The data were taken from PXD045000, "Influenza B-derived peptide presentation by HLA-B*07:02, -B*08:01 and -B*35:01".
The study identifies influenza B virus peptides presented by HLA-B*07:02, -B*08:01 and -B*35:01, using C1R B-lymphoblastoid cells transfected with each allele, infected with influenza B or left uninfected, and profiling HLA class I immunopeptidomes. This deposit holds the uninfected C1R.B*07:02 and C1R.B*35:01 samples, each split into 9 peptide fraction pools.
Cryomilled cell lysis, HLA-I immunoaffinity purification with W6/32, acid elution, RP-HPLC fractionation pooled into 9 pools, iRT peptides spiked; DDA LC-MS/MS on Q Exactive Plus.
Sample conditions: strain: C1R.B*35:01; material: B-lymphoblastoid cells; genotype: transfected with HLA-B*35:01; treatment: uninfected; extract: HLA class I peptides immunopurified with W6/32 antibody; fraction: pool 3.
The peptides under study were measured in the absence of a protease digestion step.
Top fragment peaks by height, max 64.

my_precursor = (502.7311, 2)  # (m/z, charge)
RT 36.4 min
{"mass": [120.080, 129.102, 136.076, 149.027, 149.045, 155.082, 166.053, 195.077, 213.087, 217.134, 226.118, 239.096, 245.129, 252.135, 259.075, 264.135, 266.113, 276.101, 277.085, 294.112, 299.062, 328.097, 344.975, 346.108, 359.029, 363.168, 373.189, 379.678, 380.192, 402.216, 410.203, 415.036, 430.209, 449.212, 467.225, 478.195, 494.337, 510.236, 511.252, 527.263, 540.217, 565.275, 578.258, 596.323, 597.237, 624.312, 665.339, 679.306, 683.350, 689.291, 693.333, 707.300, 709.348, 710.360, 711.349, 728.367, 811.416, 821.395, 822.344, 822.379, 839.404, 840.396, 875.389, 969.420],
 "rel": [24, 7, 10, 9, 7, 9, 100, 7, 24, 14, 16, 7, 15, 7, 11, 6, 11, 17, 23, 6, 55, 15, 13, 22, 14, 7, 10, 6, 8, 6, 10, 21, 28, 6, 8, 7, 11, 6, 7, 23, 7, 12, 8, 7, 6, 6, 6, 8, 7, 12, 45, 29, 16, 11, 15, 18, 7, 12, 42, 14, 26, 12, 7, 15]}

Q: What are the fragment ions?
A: 166.053: y1 +M(ox) | 294.112: y2 +Q | 478.195: y4 +PS | 245.129: b2 +FP | 373.189: b3 +Q | 430.209: b4 +G | 527.263: b5 +P | 624.312: b6 +P | 711.349: b7 +S | 839.404: b8 +Q | 276.101: y2-18 | 277.085: y2-17 | 511.252: y5-64 | 510.236: b5-17 | 693.333: b7-18 | 821.395: b8-18 | 822.379: b8-17 | 217.134: a2 | 402.216: a4 | 596.323: a6 | 683.350: a7 | 252.135: int GPP | 380.192: int PQGP | 410.203: int PPSQ | 120.080: Imm-F

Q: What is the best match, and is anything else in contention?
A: FPQGPPSQM(ox) - 95% or PFQGPPSQM(ox) - 5%

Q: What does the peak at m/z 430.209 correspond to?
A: The ion b4 accounts for m/z 430.209: the first 4 residues (FPQG), charge 1+.